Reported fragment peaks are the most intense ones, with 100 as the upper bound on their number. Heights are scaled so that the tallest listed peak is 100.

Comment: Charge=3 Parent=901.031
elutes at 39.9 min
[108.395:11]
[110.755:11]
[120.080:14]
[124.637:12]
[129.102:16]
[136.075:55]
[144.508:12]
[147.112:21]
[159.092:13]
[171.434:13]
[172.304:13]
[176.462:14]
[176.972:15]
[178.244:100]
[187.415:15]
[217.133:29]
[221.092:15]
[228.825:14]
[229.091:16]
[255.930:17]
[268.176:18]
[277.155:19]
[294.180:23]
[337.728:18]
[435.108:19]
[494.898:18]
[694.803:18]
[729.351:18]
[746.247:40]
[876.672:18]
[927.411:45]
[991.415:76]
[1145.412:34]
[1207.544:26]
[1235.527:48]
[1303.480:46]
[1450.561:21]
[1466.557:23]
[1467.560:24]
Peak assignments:
120.08 → immonium F
129.10 → y1-H2O+
136.08 → immonium Y
147.11 → y1+
221.09 → internal-YG
277.16 → y2-NH3+
294.18 → y2+
729.35 → b6+
746.25 → y5+
927.41 → b8-CH4SO+
991.42 → b8+
1145.41 → y9+
1207.54 → a10+
1235.53 → b10+
1303.48 → y11+
1466.56 → y12+
1467.56 → y12+ isotope
Rank 1: IDRNETM[+15.9949]DPFYGTGNDIC[+119.0041]DDFK
Confidence in the match: 0.40

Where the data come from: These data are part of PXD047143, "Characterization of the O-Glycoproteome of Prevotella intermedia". The sample was prepared from Prevotella intermedia ATCC 25611 = DSM 20706. Sample details: strain: ATCC 25611. The proteins had been digested by trypsin. Acquired on Orbitrap Fusion Lumos.